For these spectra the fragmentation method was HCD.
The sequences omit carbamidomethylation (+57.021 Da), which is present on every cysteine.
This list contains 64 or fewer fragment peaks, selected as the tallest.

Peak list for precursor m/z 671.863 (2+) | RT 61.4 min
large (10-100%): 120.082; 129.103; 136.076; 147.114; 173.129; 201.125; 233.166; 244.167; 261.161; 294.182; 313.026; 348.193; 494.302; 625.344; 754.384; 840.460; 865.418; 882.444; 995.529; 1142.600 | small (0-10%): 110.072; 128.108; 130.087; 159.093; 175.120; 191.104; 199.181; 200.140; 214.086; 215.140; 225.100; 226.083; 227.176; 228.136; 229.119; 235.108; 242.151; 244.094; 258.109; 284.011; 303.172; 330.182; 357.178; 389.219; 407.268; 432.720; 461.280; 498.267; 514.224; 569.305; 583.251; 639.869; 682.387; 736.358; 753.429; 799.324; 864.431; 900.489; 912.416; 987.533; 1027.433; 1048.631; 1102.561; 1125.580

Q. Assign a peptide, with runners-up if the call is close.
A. SIFLQEMSLFK
Posterior probability: 0.99

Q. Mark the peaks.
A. 173.129 -> a2, 120.082 -> imm. F, 882.444 -> y7, 201.125 -> b2, 1142.600 -> y9, 995.529 -> y8, 348.193 -> b3, 754.384 -> y6, 865.418 -> y7-NH3, 233.166 -> IF-CO internal, 294.182 -> y2, 261.161 -> IF internal, 625.344 -> y5, 129.103 -> y1-H2O, 494.302 -> y4, 147.114 -> y1, 864.431 -> y7-H2O, 432.720 -> y7-H2O 2+, 130.087 -> y1-NH3, 242.151 -> LQ internal, 461.280 -> b4, 498.267 -> y8 2+, 389.219 -> FLQ internal, 407.268 -> y3, 1125.580 -> y9-NH3, 330.182 -> b3-H2O, 258.109 -> QE internal

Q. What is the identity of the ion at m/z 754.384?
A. Ion y6 is the peak at m/z 754.384: the last 6 residues (EMSLFK), charge 1+.

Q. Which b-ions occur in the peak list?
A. b2, b3 and b4.